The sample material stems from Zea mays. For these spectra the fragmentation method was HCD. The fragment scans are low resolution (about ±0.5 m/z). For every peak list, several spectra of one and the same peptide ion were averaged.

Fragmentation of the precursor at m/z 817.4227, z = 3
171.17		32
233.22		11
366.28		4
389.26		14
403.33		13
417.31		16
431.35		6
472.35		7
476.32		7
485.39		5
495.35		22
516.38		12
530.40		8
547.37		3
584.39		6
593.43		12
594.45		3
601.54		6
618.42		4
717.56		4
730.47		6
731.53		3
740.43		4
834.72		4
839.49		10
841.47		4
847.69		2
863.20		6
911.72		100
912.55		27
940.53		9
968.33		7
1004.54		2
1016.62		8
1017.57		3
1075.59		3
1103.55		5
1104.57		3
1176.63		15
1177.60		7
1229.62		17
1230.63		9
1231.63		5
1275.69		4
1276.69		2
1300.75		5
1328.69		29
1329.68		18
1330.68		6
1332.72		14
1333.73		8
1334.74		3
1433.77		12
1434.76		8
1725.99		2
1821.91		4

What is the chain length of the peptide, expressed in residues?
A total of 23 residues.

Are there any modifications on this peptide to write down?
Reportable modification: yes; carbamidomethylation on C14.

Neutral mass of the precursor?
The neutral mass is 2449.246 Da, from (m/z − 1.00728) × 3.

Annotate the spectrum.
mz,ion
593.43,y5
730.47,y6 +H
1016.62,y9 +SQA
1176.63,y10 +C(+57.02)
1275.69,y11 +V
1332.72,y12 +G
1433.77,y13 +T
717.56,y13^2
834.72,y15^2 +AY
863.20,y16^2 +G
1821.91,y17 +P
911.72,y17^2
968.33,y18^2 +L
516.38,b5
476.32,y4-18
171.17,a2
431.35,a4
601.54,a6
594.45,y5 M+1
731.53,y6 M+1
1177.60,y10 M+1
1276.69,y11 M+1
1333.73,y12 M+1

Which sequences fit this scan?
VVIFGLPGAYTGVC(+57.02)SQAHVPSYK
Estimated confidence: 99%

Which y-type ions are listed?
y5, y6, y9, y10, y11, y12, y13, y15, y16, y17 and y18.